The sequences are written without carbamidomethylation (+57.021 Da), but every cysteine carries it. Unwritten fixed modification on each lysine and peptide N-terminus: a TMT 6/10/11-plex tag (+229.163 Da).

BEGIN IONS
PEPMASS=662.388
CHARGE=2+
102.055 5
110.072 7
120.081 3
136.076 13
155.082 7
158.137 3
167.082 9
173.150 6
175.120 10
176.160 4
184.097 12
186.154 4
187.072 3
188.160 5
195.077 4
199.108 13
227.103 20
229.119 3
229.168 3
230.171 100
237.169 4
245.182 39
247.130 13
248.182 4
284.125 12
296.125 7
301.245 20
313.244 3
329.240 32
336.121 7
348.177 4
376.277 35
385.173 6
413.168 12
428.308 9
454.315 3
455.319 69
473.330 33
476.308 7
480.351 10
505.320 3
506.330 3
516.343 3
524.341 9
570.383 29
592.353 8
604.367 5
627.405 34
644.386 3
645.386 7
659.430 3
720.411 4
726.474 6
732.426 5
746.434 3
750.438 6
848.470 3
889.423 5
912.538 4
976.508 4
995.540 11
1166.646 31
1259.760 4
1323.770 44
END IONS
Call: VFQQSEK, 0.99
Modifications: only the fixed ones; Chemical formula: C54[13C]8H100N12[15N]2O17; Calculated mass: 1322.7600 Da; Share of listed intensity explained: 36%; Bond coverage: 6 of 6; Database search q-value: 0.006; Protein: Inhibitor of nuclear factor kappa-B kinase-interacting protein (IKBIP, Q70UQ0); Residues: 62-68; Neutral mass: 1322.761 Da; Termini: one end was not made by the enzyme; Order not shown by the fragments: none
Marked peaks: 102.06 immonium E, 120.08 immonium F, 230.17 intact tag, 301.25 a1, 329.24 b1, 376.28 y1, 476.31 b2, 505.32 y2, 592.35 y3, 604.37 b3, 720.41 y4, 732.43 b4, 848.47 y5, 995.54 y6, 1323.77 precursor

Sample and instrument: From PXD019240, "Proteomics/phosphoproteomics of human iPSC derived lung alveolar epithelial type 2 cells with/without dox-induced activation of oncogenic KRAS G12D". The material is from Homo sapiens. Sample conditions: strain: iPSC line with NKX2-1 GFP and SFTPC tdTomato reporters; material: iPSC-derived alveolar epithelial type 2 cells; genotype: doxycycline-inducible KRAS G12D in AAVS1; extract: whole proteome; tmt mix: doxycycline vs vehicle. Enzyme: trypsin. The data come from Q Exactive HF-X. Processing: isotope clusters collapsed and converted to charge 1; other peaks left as measured.